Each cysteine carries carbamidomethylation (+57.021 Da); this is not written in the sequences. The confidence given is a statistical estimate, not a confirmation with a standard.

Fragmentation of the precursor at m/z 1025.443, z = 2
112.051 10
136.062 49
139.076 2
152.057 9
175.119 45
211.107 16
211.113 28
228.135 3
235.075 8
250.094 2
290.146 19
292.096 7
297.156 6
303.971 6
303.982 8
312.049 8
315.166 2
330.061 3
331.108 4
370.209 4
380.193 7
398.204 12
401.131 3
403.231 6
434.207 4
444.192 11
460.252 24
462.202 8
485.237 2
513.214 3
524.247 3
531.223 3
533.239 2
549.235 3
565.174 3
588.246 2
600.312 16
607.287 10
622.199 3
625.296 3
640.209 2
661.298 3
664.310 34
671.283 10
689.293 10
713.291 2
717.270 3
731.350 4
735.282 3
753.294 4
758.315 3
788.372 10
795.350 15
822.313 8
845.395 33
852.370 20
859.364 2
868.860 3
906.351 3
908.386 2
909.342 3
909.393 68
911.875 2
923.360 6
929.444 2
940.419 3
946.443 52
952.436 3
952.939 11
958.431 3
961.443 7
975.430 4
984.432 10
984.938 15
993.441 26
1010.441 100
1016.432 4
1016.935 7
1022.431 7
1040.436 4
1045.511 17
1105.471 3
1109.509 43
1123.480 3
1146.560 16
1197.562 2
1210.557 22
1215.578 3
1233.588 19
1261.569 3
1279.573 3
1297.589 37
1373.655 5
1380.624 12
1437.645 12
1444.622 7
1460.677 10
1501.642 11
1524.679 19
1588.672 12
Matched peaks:
- 1010.44: y10
- 909.39: y9
- 946.44: y10-CH4SO
- 175.12: y1
- 1109.51: y11
- 1297.59: y13
- 664.31: y6
- 845.40: y9-CH4SO
- 993.44: parent-CH4SO++
- 460.25: y4
- 1210.56: y12
- 852.37: y8
- 1233.59: y13-CH4SO
- 290.15: y2
- 1045.51: y11-CH4SO
- 1146.56: y12-CH4SO
- 600.31: y6-CH4SO
- 795.35: y7
- 788.37: y8-CH4SO
- 607.29: y5
- 822.31: b9-H2O
- 1022.43: b11-H2O
- 1016.94: parent-NH3++
- 403.23: y3
- 297.16: b4-H2O
- 923.36: b10-H2O
- 1040.44: b11
- 753.29: b8
- 1016.43: parent-H2O++
- 731.35: y7-CH4SO
- 228.14: b3
- 1279.57: y13-H2O
- 735.28: b8-H2O
- 1123.48: b12-H2O
- 533.24: b6
- 859.36: y17-H2O++
- 911.88: y18++
- 315.17: b4
Leading candidate: LGGSMSGM(+31.99)STVTGGMGM(+15.99)GLDR
Reliability: moderate
Other contenders: LGGSM(+31.99)SGMSTVTGGMGM(+15.99)GLDR [very weak]
These differ only in where the modification sits.
From protein: Isoform 3 of Myelin expression factor 2 (Myef2, Q8C854-1); Taxon: Mus musculus; Observed mass: 2048.871 Da

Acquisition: The sample analysed here came from Mus musculus. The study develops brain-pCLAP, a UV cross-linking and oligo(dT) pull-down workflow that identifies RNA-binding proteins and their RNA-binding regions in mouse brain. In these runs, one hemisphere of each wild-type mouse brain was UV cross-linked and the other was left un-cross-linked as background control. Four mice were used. The sample: material: brain hemisphere dissociated cells; genotype: wild type (R6/2 littermate); treatment: UV cross-linked (254 nm); extract: oligo(dT) pull-down of RNA-bound peptides; method: Q Exactive HF, C18 nanoLC, DDA. The peptides result from digestion with trypsin. The peptide ions were fragmented by HCD.